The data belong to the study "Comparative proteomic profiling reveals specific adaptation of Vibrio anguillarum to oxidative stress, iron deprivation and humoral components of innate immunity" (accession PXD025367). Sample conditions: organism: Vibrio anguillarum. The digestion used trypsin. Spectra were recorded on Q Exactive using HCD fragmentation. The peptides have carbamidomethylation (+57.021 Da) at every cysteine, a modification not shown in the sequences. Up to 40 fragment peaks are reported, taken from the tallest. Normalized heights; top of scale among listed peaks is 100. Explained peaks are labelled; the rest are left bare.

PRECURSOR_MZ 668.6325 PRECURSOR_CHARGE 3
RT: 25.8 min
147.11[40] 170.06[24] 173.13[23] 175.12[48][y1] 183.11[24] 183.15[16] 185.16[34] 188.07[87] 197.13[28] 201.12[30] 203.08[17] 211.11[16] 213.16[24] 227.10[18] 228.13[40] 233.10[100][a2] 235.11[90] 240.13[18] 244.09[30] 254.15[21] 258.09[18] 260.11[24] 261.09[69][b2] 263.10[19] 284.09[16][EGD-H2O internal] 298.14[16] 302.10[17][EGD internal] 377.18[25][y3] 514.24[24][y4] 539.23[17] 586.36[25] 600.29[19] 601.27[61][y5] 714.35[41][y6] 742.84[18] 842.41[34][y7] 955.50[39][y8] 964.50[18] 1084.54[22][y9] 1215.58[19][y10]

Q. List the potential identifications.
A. MEGDLNEMEIQLSHSN(deam)R
Confidence: very strong, 98%

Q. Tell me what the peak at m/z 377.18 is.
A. That peak, m/z 377.18, is y3: the last 3 residues (SNR), charge 1+.

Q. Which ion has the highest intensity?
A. The signal at m/z 233.10 is annotated a2: the first 2 residues (ME), charge 1+, minus CO.